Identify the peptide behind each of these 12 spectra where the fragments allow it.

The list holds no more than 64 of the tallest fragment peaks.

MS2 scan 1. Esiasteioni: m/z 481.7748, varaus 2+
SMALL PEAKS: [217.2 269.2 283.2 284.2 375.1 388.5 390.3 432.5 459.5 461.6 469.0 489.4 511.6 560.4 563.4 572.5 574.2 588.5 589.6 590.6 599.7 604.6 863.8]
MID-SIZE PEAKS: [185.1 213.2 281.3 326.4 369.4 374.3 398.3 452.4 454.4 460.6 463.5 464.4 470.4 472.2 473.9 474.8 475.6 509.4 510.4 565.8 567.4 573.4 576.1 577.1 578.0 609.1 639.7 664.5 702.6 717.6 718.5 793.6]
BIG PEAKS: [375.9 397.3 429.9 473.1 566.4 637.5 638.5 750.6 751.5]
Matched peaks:
- 185.1: a2+
- 213.2: b2+
- 326.4: b3+
- 375.9: y7++
- 397.3: b4+
- 398.3: b4+ 13C
- 452.4: y3+
- 454.4: b5+
- 473.1: p-H2O++
- 509.4: y4+
- 566.4: y5+
- 567.4: y5+ 13C
- 637.5: y6+
- 638.5: y6+ 13C
- 750.6: y7+
- 751.5: y7+ 13C
Proposed sequence: VLIAGGYNR (99%)
Calculated mass: 961.5345 Da
Backbone bonds with an ion: 5 of 8
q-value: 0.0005

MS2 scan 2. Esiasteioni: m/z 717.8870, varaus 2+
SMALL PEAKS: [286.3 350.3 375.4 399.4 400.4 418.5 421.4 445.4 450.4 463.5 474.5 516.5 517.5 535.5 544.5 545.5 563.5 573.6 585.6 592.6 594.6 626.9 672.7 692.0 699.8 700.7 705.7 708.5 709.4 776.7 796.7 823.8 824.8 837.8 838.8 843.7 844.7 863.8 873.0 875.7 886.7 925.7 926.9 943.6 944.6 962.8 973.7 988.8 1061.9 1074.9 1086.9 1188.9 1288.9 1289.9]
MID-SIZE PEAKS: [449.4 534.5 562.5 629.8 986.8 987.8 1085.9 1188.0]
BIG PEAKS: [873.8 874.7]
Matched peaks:
- 350.3: b3+
- 421.4: a4+
- 449.4: b4+
- 450.4: b4+ 13C
- 534.5: a5+
- 544.5: b5-H2O+
- 545.5: b5-H2O+ 13C
- 562.5: b5+
- 563.5: b5+ 13C
- 592.6: y5+
- 705.7: y6+
- 843.7: b8+
- 844.7: b8+ 13C
- 873.8: y8+
- 874.7: y8+ 13C
- 926.9: b9-H2O+
- 986.8: y9+
- 987.8: y9+ 13C
- 1085.9: y10+
- 1086.9: y10+ 13C
- 1288.9: b12+
Proposed sequence: YGEVLPALTNMVK (99%)
Calculated mass: 1433.7588 Da
Backbone bonds with an ion: 6 of 12
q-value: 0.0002

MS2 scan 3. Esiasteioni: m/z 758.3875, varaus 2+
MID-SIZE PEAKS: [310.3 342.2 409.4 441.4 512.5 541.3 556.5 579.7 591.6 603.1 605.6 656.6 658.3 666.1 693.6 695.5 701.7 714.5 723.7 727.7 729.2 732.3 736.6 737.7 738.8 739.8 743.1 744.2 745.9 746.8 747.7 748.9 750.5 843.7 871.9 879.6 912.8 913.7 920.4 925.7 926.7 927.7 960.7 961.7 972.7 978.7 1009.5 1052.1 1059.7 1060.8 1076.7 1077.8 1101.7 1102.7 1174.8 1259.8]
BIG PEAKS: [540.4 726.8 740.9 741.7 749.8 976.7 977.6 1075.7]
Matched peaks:
- 342.2: b3+
- 441.4: b4+
- 512.5: a5+
- 540.4: b5+
- 541.3: b5+ 13C
- 591.6: y5+
- 749.8: p-H2O++
- 879.6: y8+
- 925.7: b9+
- 976.7: y9+
- 977.6: y9+ 13C
- 1075.7: y10+
- 1076.7: y10+ 13C
- 1174.8: y11+
Proposed sequence: MPLVVPNSSPM(ox)ATR (90%)
Calculated mass: 1514.7585 Da
Backbone bonds with an ion: 5 of 13
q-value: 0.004
Protein match: BAHD family acyltransferase, clade I (BAHDa1-2, D8R5V7)
Taxon: Selaginella moellendorffii

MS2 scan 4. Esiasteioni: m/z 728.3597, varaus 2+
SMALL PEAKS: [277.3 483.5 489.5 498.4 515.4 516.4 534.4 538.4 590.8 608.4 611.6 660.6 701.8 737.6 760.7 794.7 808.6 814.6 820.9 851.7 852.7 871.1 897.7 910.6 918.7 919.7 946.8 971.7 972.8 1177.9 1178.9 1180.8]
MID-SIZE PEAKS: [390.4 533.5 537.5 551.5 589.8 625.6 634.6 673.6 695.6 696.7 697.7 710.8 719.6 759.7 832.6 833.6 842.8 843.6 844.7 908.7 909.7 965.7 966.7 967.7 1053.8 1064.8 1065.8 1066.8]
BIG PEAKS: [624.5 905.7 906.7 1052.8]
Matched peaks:
- 390.4: y3+
- 533.5: b5-H2O+
- 537.5: y4+
- 538.4: y4+ 13C
- 551.5: b5+
- 624.5: y5+
- 634.6: y11++
- 737.6: y6+
- 808.6: y7+
- 814.6: b8-H2O+
- 832.6: b8+
- 833.6: b8+ 13C
- 905.7: y8+
- 906.7: y8+ 13C
- 919.7: b9+
- 1052.8: y9+
- 1053.8: y9+ 13C
- 1066.8: b10+
Proposed sequence: TSSQFPAISFNEK (99%)
Calculated mass: 1454.7042 Da
Backbone bonds with an ion: 8 of 12
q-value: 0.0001

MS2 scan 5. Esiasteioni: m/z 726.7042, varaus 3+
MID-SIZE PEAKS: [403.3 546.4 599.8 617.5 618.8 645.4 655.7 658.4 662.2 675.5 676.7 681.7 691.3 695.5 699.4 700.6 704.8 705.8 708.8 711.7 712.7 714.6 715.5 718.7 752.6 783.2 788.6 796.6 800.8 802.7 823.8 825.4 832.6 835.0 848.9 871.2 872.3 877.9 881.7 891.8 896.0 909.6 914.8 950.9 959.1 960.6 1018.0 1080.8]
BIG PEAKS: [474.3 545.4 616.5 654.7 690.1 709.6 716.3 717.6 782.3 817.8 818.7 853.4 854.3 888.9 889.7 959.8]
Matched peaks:
- 403.3: y3+
- 474.3: y4+
- 545.4: y5+
- 546.4: y5+ 13C
- 616.5: y6+
- 617.5: y6+ 13C
- 654.7: b12++
- 658.4: b6-NH3+
- 675.5: b6+
- 690.1: b13++
- 752.6: y15++
- 782.3: b15++
- 817.8: b16++
- 853.4: b17++
- 888.9: b18++
- 909.6: y18++
- 959.1: y19++
- 1080.8: b9+
Proposed sequence: NFVENAIEYGVAAALAAANNR (99%)
Calculated mass: 2177.0865 Da
Backbone bonds with an ion: 10 of 20
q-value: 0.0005
Protein match: phosphomevalonate kinase (SELMODRAFT_84252, D8R3D7)
Taxon: Selaginella moellendorffii

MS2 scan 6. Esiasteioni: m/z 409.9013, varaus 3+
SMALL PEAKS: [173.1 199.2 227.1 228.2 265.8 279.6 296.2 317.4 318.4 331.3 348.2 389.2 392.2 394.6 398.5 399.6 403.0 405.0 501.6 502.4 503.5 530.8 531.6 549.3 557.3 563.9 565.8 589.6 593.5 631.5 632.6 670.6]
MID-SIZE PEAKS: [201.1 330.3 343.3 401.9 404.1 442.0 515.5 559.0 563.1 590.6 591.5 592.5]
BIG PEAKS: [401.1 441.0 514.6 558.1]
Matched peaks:
- 173.1: a2+
- 201.1: b2+
- 343.3: y9+++
- 392.2: y7++
- 404.1: p-H2O+++
- 441.0: y8++
- 514.6: y9++
- 558.1: y10++
Proposed sequence: LSFPLSLSHAR (70%)

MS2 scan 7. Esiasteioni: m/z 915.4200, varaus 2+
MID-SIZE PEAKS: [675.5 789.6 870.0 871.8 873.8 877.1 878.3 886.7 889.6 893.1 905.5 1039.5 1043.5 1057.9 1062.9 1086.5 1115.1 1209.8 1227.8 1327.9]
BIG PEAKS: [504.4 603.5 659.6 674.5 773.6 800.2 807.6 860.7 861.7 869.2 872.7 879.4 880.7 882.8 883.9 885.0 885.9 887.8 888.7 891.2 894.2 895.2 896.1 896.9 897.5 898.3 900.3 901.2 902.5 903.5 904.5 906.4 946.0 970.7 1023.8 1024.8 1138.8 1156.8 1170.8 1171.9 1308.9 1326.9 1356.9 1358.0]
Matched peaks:
- 504.4: y4+
- 603.5: y5+
- 674.5: y6+
- 675.5: y6+ 13C
- 773.6: y7+
- 789.6: b8-H2O+
- 807.6: b8+
- 860.7: y8+
- 861.7: y8+ 13C
- 970.7: b9+
- 1023.8: y9+
- 1024.8: y9+ 13C
- 1039.5: b10-H2O+
- 1138.8: b11-H2O+
- 1156.8: b11+
- 1170.8: y10+
- 1171.9: y10+ 13C
- 1209.8: b12-H2O+
- 1227.8: b12+
- 1326.9: b13+
- 1327.9: b13+ 13C
- 1356.9: y12+
- 1358.0: y12+ 13C
Proposed sequence: GDDSVGEFYSVAVTNNR (99%)
Calculated mass: 1828.8228 Da
Backbone bonds with an ion: 8 of 16
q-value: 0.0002

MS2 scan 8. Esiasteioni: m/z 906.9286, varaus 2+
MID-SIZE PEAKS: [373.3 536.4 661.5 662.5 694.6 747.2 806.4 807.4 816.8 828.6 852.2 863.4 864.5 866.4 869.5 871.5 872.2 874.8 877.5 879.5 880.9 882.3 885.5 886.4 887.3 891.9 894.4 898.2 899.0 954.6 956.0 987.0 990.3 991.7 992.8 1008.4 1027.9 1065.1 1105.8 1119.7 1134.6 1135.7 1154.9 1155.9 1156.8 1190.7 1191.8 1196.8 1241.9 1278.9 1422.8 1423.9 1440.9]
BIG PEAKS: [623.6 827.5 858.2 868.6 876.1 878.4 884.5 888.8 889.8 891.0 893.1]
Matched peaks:
- 373.3: y3+
- 536.4: y4+
- 623.6: y5+
- 694.6: y6+
- 807.4: y7+ or y14++
- 871.5: y15++
- 898.2: p-H2O++
- 954.6: y8+
- 1119.7: b10+
- 1190.7: b11+
- 1191.8: b11+ 13C
- 1422.8: b13-H2O+
- 1440.9: b13+
Proposed sequence: AQEENSSIM(ox)LASYPTR (99%)
Calculated mass: 1811.8360 Da
Backbone bonds with an ion: 6 of 15
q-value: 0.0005

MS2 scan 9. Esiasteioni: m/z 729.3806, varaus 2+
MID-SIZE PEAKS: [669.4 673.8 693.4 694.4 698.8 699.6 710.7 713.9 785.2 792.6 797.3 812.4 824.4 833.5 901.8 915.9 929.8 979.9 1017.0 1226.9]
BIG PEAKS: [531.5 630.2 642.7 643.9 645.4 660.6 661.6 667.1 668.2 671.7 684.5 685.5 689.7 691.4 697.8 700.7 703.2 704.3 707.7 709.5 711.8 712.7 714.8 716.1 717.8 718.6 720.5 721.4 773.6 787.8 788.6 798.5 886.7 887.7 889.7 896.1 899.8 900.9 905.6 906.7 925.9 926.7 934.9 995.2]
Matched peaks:
- 531.5: y5+
- 660.6: y6+
- 661.6: y6+ 13C
- 720.5: p-H2O++
- 773.6: y7+
- 798.5: b7+
- 886.7: y8+
- 887.7: y8+ 13C
- 1226.9: b11+
Proposed sequence: EELAELLEDALGR (90%)
Calculated mass: 1456.7409 Da
Backbone bonds with an ion: 5 of 12
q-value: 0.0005

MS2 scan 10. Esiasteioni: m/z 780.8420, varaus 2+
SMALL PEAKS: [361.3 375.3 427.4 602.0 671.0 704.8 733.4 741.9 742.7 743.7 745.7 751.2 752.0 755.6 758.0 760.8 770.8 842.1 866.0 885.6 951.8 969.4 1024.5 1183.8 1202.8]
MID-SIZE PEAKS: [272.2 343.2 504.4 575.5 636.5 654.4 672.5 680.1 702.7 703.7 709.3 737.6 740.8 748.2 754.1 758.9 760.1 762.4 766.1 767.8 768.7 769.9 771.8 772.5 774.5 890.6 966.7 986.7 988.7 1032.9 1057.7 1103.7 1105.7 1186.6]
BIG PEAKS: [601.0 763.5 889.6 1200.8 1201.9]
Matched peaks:
- 272.2: b3-H2O+
- 343.2: b4-H2O+
- 361.3: b4+
- 375.3: y3+
- 504.4: y4+
- 575.5: y5+
- 601.0: y11++
- 636.5: y12++
- 654.4: b7-H2O+
- 672.5: b7+
- 680.1: y13++
- 737.6: y14++
- 771.8: p-H2O++
- 774.5: y7+
- 889.6: y8+
- 890.6: y8+ 13C
- 986.7: b10+
- 988.7: y9+
- 1057.7: b11+
- 1103.7: y10+
- 1183.8: y11-NH3+
- 1186.6: b12+
- 1200.8: y11+
- 1201.9: y11+ 13C
Proposed sequence: SDSAPDVDAQAEAER (99%)
Calculated mass: 1559.6700 Da
Backbone bonds with an ion: 11 of 14
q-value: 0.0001
Protein match: 5-formyltetrahydrofolate cyclo-ligase (SELMODRAFT_186907, D8TAL7)
Taxon: Selaginella moellendorffii

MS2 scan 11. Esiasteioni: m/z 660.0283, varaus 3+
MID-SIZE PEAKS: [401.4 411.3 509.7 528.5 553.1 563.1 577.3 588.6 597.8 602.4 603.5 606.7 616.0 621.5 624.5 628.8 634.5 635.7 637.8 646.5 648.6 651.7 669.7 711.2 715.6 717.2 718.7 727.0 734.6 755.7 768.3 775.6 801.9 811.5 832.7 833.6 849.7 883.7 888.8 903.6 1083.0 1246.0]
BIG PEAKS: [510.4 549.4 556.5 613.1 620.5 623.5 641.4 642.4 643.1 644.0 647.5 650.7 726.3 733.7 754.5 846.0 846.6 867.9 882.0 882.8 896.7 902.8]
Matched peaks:
- 411.3: b4-H2O+
- 510.4: b5-H2O+
- 528.5: b5+
- 549.4: y4+
- 556.5: y9++
- 603.5: y5-NH3+
- 613.1: y10++
- 620.5: y5+
- 621.5: y5+ 13C
- 623.5: b11++ or b6-H2O+
- 641.4: b6+
- 642.4: b6+ 13C
- 669.7: y11++
- 715.6: b13++ or y6-H2O+
- 726.3: y12++
- 733.7: y6+
- 734.6: y6+ 13C
- 754.5: b7+
- 755.7: b7+ 13C
- 775.6: y13++
- 846.0: b15++
- 849.7: b8-H2O+
- 867.9: y15++
- 896.7: y7+
- 902.8: b16++
- 1083.0: b10+
- 1246.0: b11+
Proposed sequence: EDIAVILISQYIANM(ox)IR (99%)
Calculated mass: 1977.0605 Da
Backbone bonds with an ion: 12 of 16
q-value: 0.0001

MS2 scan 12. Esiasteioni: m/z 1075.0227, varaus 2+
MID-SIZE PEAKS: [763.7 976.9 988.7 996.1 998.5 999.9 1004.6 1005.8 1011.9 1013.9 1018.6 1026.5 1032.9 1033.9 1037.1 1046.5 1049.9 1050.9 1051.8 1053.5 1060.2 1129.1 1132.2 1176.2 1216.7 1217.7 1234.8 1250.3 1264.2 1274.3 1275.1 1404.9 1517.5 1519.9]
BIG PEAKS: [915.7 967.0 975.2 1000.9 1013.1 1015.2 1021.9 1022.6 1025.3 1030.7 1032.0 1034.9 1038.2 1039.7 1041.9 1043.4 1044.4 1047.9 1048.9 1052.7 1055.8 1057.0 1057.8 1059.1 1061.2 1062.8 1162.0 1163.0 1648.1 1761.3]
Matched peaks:
- 915.7: b8+
- 988.7: y9+
- 1030.7: b18++
- 1062.8: b9+
- 1162.0: b10+
- 1163.0: b10+ 13C
- 1217.7: y11-NH3+
- 1234.8: y11+
- 1404.9: b12+
- 1519.9: b13+
- 1648.1: b14+
- 1761.3: b15+
Proposed sequence: IPYGFHSIFVNEDQLGNQA (99%)
Calculated mass: 2148.0276 Da
Backbone bonds with an ion: 8 of 18
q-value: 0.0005
Protein match: carotenoid 9,10-dioxygenase (CCD1B-2, D8T1H7)
Taxon: Selaginella moellendorffii

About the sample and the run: The biological material was derived from Selaginella moellendorffii. The proteins had been digested by trypsin. Mass spectrometer used: Orbitrap Fusion Lumos. The fragment scans are low resolution (about ±0.5 m/z).